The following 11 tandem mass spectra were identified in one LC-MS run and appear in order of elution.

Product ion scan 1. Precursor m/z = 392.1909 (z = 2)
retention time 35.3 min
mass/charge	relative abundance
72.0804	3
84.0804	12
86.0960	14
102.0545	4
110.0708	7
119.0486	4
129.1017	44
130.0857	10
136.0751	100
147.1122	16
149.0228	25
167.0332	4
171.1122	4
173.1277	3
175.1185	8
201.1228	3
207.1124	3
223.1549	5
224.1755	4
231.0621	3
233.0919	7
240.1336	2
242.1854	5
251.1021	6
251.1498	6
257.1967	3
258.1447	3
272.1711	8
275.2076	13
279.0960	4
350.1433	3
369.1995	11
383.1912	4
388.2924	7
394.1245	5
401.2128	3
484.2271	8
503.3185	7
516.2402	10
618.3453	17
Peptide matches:
- EGLDGHR [high]
Precursor mass error: +0.2 ppm
Peaks accounted for: 86.0960: Imm-L/I | 102.0545: a1 | 110.0708: Imm-H | 175.1185: y1 | 369.1995: y3 | 383.1912: prec-H2O²⁺ | 484.2271: y4

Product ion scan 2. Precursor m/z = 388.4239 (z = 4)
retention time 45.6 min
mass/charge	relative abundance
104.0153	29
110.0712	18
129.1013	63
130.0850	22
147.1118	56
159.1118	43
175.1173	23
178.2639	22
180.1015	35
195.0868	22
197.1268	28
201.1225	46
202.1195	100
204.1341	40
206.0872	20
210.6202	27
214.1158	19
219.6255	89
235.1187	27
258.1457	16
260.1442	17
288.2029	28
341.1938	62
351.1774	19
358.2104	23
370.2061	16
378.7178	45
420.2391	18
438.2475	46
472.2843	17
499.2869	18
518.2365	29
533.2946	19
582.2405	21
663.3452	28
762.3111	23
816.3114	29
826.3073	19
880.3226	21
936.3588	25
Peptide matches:
- IC[+71.0371]EDM[+15.9949]RYDPHGK [high]
Peaks accounted for: 110.0712: Imm-H | 129.1013: y1-H2O | 130.0850: y1-NH3 | 147.1118: y1 | 204.1341: y2 | 219.6255: y4²⁺ | 260.1442: a2 | 341.1938: y3 | 438.2475: y4

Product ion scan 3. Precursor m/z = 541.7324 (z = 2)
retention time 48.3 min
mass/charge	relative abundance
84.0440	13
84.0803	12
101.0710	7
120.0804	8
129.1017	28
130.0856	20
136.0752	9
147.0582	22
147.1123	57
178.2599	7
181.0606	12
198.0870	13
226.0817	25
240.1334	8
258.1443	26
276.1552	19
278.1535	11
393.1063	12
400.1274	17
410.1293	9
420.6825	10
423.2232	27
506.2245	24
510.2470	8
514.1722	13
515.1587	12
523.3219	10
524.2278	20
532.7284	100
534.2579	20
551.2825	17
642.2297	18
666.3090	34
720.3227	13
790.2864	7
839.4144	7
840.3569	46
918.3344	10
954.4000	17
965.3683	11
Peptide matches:
- QNC[+71.0371]DQFEK [high]
Peaks accounted for: 84.0440: Imm-E-H2O | 84.0803: Imm-K-NH3 | 101.0710: a1 | 120.0804: Imm-F | 129.1017: y1-H2O | 130.0856: y1-NH3 | 147.1123: y1 | 226.0817: b2-NH3 | 258.1443: y2-H2O | 276.1552: y2 | 400.1274: b3-NH3 | 420.6825: y6²⁺ | 423.2232: y3 | 514.1722: b4-H2O | 515.1587: b4-NH3 | 532.7284: prec-H2O²⁺ | 534.2579: y4-NH3 | 551.2825: y4 | 642.2297: b5-H2O | 666.3090: y5 | 790.2864: b6-NH3 | 840.3569: y6 | 918.3344: b7-H2O | 954.4000: y7

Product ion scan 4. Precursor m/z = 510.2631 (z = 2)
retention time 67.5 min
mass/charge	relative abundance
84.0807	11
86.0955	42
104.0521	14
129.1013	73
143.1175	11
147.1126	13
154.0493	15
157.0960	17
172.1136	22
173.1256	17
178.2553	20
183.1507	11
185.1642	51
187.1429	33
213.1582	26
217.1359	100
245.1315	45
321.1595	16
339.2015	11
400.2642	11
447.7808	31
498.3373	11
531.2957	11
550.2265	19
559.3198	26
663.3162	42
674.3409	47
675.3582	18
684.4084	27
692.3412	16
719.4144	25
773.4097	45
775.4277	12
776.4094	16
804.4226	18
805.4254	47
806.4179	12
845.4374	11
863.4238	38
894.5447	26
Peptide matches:
- GVSILNDC[+71.0371]K [high]
Peaks accounted for: 84.0807: Imm-K-NH3 | 86.0955: Imm-L/I | 129.1013: a2 | 147.1126: y1 | 157.0960: b2 | 321.1595: y2 | 339.2015: b4-H2O | 550.2265: y4 | 663.3162: y5 | 776.4094: y6 | 863.4238: y7

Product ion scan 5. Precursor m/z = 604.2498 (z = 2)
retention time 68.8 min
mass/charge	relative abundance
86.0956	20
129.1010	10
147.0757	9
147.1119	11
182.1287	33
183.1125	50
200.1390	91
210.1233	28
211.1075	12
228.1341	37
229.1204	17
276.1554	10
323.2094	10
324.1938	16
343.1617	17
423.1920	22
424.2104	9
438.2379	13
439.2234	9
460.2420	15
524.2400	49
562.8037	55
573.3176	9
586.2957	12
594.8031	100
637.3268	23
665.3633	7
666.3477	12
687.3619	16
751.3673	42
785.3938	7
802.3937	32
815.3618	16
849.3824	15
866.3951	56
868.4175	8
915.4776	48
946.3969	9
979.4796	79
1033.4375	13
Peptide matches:
- SSSMDEFYNK [high]
Precursor mass error: -1.0 ppm
Peaks accounted for: 129.1010: y1-H2O | 147.0757: a2 | 147.1119: y1 | 815.3618: y6 | 946.3969: y7 | 1033.4375: y8
Probably mixed in: QVLDNLTM(ox)EK (2+), giving 228.1341: b2 | 276.1554: y2 | 423.1920: y3 | 524.2400: y4 | 637.3268: y5 | 751.3673: y6 | 866.3951: y7 | 979.4796: y8

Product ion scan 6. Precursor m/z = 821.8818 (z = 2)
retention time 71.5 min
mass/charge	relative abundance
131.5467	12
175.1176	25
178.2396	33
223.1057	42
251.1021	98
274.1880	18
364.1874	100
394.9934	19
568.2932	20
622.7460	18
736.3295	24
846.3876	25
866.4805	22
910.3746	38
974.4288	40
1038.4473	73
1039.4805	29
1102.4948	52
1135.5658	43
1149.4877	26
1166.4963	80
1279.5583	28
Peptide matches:
- SYLIQQC[+71.0371]GM[+15.9949]EEVR [high]
Peaks accounted for: 175.1176: y1 | 223.1057: a2 | 251.1021: b2 | 274.1880: y2 | 364.1874: b3 | 736.3295: y6 | 910.3746: y7 | 1038.4473: y8 | 1102.4948: y9-CH4SO | 1166.4963: y9

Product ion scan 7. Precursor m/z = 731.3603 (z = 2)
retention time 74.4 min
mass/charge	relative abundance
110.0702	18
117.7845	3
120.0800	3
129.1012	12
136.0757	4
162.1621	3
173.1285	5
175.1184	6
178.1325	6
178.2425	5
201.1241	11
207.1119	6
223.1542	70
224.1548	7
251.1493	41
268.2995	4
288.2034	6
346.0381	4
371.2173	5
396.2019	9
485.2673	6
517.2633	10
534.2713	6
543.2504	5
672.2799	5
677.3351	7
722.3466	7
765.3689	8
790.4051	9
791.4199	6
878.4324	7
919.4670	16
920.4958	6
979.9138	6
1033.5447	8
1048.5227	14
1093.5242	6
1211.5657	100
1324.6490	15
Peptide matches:
- HIYEEIC[+71.0371]SQLR [high]
Peaks accounted for: 110.0702: Imm-H | 136.0757: Imm-Y | 175.1184: y1 | 223.1542: a2 | 224.1548: a2 iso1 | 251.1493: b2 | 288.2034: y2 | 396.2019: b3-H2O | 543.2504: b4 | 677.3351: y5 | 722.3466: prec-H2O²⁺ | 919.4670: y7 | 1048.5227: y8 | 1211.5657: y9 | 1324.6490: y10

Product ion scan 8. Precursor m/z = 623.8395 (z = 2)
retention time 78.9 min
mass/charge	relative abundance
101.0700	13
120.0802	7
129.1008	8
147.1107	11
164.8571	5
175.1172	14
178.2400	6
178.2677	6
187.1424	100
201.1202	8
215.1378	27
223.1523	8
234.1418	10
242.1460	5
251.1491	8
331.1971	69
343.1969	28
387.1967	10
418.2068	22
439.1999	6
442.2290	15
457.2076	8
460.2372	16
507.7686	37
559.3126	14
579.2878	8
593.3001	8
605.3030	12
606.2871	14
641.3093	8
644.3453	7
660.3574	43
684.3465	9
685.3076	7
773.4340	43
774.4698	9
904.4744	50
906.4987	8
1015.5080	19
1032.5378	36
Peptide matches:
- TLQMLTVEPSK [very high]
Precursor mass error: +0.5 ppm
Peaks accounted for: 101.0700: Imm-Q | 129.1008: y1-H2O | 147.1107: y1 | 187.1424: a2 | 201.1202: internal-TV | 215.1378: b2 | 234.1418: y2 | 331.1971: y3 | 343.1969: b3 | 442.2290: y4-H2O | 457.2076: b4-NH3 | 460.2372: y4 | 507.7686: y9-H2O²⁺ | 559.3126: y5 | 660.3574: y6 | 773.4340: y7 | 904.4744: y8 | 1015.5080: y9-NH3 | 1032.5378: y9

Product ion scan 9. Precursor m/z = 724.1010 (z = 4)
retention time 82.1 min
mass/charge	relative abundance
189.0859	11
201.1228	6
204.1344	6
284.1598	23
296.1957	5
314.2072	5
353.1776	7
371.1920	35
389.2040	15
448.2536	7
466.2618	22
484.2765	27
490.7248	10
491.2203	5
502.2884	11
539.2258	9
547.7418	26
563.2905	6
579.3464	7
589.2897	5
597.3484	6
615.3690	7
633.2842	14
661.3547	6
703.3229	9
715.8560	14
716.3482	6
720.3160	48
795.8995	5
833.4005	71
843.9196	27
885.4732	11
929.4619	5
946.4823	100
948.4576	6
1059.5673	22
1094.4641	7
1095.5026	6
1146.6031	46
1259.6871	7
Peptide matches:
- TGHGHVNYNNIPSVMYSHPEVAWVGK [high]
Precursor mass error: -0.6 ppm
Peaks accounted for: 204.1344: y2 | 490.7248: b9²⁺ | 539.2258: b10-NH3²⁺ | 547.7418: b10²⁺ | 589.2897: b6 | 703.3229: b7 | 843.9196: y15²⁺ | 885.4732: y8 | 1094.4641: b10

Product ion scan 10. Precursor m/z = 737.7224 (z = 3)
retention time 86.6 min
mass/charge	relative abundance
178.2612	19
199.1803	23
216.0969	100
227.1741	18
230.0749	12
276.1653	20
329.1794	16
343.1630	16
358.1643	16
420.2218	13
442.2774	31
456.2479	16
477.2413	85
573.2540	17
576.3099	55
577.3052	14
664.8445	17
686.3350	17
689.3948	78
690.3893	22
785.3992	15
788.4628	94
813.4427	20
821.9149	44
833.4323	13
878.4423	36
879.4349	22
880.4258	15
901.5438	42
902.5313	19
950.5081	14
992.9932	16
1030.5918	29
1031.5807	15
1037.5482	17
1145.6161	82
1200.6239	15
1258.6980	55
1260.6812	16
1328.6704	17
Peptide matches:
- LLNDIGGSIGAYSHSQGVPGIR [high]
Precursor mass error: +0.4 ppm
Peaks accounted for: 199.1803: a2 | 227.1741: b2 | 329.1794: internal-SIGA | 343.1630: internal-LND | 442.2774: y4 | 456.2479: b4 | 664.8445: y13²⁺ | 813.4427: y8 | 821.9149: y17²⁺ | 950.5081: y9 | 992.9932: y20²⁺ | 1037.5482: y10 | 1200.6239: y11 | 1328.6704: y13

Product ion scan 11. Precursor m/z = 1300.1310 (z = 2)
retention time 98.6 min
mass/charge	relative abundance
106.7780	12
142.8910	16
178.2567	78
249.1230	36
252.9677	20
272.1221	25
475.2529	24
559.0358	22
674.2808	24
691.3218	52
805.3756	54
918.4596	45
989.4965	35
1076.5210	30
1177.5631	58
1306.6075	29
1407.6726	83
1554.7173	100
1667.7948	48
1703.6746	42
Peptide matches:
- TFAQENQLLFTETSALNSENVDK [very high]
Precursor mass error: +1.0 ppm
Peaks accounted for: 249.1230: b2 | 475.2529: y4 | 674.2808: b6-NH3 | 691.3218: y6 | 805.3756: y7 | 918.4596: y8 | 989.4965: y9 | 1076.5210: y10 | 1177.5631: y11 | 1306.6075: y12 | 1407.6726: y13 | 1554.7173: y14 | 1667.7948: y15

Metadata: Protease for the digest: trypsin. Fragmented using HCD.